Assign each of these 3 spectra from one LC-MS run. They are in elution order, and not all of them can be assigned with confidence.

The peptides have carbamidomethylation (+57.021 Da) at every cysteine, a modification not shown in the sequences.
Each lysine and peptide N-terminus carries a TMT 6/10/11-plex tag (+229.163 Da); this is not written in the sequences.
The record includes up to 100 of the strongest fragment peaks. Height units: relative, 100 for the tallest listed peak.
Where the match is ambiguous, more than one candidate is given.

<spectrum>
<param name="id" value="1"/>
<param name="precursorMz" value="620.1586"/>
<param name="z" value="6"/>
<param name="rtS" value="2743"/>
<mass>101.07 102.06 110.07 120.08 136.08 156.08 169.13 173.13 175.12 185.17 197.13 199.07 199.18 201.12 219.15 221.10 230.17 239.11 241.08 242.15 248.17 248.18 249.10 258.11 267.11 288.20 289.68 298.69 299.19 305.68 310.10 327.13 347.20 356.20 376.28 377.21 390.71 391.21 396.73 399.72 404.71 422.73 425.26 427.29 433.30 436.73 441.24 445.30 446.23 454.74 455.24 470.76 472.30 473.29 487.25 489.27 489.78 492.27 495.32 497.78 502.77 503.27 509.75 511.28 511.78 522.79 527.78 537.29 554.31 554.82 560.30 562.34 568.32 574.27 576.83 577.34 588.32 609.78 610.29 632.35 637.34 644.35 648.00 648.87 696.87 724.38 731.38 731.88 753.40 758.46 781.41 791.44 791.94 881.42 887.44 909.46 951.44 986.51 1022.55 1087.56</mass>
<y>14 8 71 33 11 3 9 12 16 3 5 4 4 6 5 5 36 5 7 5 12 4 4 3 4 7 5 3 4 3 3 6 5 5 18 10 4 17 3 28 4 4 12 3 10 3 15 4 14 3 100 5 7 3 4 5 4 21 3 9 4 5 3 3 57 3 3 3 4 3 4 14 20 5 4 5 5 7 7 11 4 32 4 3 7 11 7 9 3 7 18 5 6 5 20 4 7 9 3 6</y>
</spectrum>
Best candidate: LEGDHQLLQESLVFDN(+0.98)KHTVYSM(+15.99)EHIR via the M+2 peak
Estimated confidence: 80%
Also possible: LEGDHQLLQESLVFDNKHTVYSM(+15.99)EHIR via the M+3 peak (10%)
Observed mass: 3714.908 Da (M+2 peak)
Peak assignments (first sequence):
455.24,b6++
110.07,imm H
511.78,b7++
230.17,tag ion
120.08,imm F
644.35,b4
568.32,b8++
887.44,y7-CH4SO
781.41,b5
391.21,b5++
175.12,y1
446.23,b6-H2O++
101.07,imm Q
425.26,y3
173.13,int(SL-CO)
632.35,b9++
724.38,y6-CH4SO
136.08,imm Y
731.88,b11-H2O++ isotope
986.51,y8-CH4SO
102.06,imm E
472.30,b2
731.38,b11-H2O++
696.87,b10++
288.20,y2
951.44,y7
201.12,int(SL)
1087.56,y9-CH4SO
221.10,int(HT-H2O)
242.15,int(QL)
239.11,int(HT)
588.32,int(DN(+0.98)K)
503.27,b7-NH3++
502.77,b7-H2O++
267.11,int(EH)
249.10,int(EH-H2O)
637.34,y5-CH4SO
909.46,b6
445.30,int(N(+0.98)K-CO)
473.29,int(N(+0.98)K)
753.40,a5
495.32,int(KH)
1022.55,b7
258.11,int(QE)

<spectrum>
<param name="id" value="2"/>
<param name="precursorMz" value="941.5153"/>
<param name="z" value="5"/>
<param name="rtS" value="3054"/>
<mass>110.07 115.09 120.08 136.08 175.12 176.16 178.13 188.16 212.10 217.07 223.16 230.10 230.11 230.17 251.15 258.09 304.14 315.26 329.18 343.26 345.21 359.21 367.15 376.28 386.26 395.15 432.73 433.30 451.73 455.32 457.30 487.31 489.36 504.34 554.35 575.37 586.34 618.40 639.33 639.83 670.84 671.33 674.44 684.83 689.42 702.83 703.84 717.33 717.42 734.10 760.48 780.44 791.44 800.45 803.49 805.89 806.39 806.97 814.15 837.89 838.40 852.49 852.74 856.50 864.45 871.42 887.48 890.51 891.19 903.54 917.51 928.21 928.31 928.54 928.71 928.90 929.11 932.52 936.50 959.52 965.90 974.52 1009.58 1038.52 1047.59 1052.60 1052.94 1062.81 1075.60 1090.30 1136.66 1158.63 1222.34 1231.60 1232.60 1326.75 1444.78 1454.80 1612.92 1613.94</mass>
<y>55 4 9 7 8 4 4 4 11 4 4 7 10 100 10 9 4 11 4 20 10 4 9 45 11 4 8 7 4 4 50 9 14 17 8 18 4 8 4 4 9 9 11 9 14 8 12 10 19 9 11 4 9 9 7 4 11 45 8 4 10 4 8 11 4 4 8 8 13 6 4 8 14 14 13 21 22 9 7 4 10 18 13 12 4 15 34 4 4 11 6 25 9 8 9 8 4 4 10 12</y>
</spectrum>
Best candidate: INPYM(+15.99)SSPCHIEMILTEKEQIVPKPEEEVAQK via the M+3 peak
Estimated confidence: 98%
Modifications: oxidation on M5
Chemical formula: C197[13C]16H347N45[15N]4O62S3
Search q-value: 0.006
Observed mass: 4702.540 Da (M+3 peak)
Peak assignments:
230.17,tag ion
110.07,imm H
457.30,b2
376.28,y1
806.97,y10++
1052.94,y21+++ isotope
1158.63,y8
343.26,b1
717.42,b4
974.52,b7-CH4SO
575.37,y3
504.34,y2
1052.60,y21+++
928.54,y18+++ isotope
689.42,a4
1009.58,y20+++
1613.94,y10 isotope
1038.52,b7
315.26,a1
1090.30,y22+++
212.10,int(NP)
856.50,y11++
674.44,y4
1612.92,y10
251.15,int(HI)
838.40,b12++ isotope
965.90,y19+++
932.52,y6
487.31,y2-NH3
258.09,int(PC)
800.45,b5-CH4SO
1232.60,b9-CH4SO isotope
887.48,b6-CH4SO
1326.75,y17-NH3++
1231.60,b9-CH4SO
890.51,y17+++
928.21,y18+++
554.35,b3
136.08,imm Y
230.10,int(PC-CO)
803.49,y5
864.45,b5
395.15,int(PCH)
455.32,int(PK)
223.16,int(HI-CO)
837.89,b12++

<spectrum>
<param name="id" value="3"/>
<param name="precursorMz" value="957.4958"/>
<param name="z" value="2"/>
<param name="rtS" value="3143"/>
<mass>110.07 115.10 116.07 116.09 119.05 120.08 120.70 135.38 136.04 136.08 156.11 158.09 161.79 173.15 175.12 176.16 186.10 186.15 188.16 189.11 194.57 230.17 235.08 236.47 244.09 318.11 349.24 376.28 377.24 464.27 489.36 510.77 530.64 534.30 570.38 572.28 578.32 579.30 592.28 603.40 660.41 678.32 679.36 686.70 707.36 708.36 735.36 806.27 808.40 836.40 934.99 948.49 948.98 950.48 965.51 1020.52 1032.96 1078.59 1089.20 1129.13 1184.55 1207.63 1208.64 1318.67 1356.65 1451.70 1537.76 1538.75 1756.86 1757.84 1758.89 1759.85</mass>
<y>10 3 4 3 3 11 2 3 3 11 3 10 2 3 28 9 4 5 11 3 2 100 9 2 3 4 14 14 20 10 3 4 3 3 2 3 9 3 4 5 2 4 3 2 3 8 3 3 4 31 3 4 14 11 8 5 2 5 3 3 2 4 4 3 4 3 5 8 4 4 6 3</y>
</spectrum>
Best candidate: FSNEEIAM(+31.99)ATVTALR
Estimated confidence: 90%
Modifications: dioxidation on M8
Chemical formula: C79[13C]4H137N20[15N]O28S
Error: +0.2 ppm
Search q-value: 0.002
Observed mass: 1912.977 Da
Peak assignments:
230.17,tag ion
836.40,b5
175.12,y1
377.24,b1
349.24,a1
948.98,precursor-NH3++
120.08,imm F
158.09,y1-NH3
464.27,b2
578.32,b3
965.51,y9
1538.75,y14 isotope
1537.76,y14
1020.52,b7
1078.59,y10
948.49,precursor-H2O++
1208.64,y11 isotope
1207.63,y11
808.40,a5
1318.67,y12-H2O
679.36,a4
707.36,b4
660.41,y6

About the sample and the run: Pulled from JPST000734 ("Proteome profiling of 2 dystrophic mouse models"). Species: Mus musculus. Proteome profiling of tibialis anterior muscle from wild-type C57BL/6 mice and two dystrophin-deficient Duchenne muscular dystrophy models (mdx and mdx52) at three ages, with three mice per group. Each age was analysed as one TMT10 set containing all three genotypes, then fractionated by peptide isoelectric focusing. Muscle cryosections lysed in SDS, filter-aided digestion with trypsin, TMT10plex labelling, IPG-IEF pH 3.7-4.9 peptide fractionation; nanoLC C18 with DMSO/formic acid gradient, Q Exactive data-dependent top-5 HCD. Sample conditions: strain: C57BL/6 background; material: tibialis anterior muscle; health: mixed: healthy and Duchenne muscular dystrophy models; time: 16 weeks of age; multiplexed genotypes: wild type, mdx, mdx52 (3 mice each); fraction: IEF fraction 71. The protein sample was treated with trypsin for digestion. MS/MS on Q Exactive, fragmentation by HCD.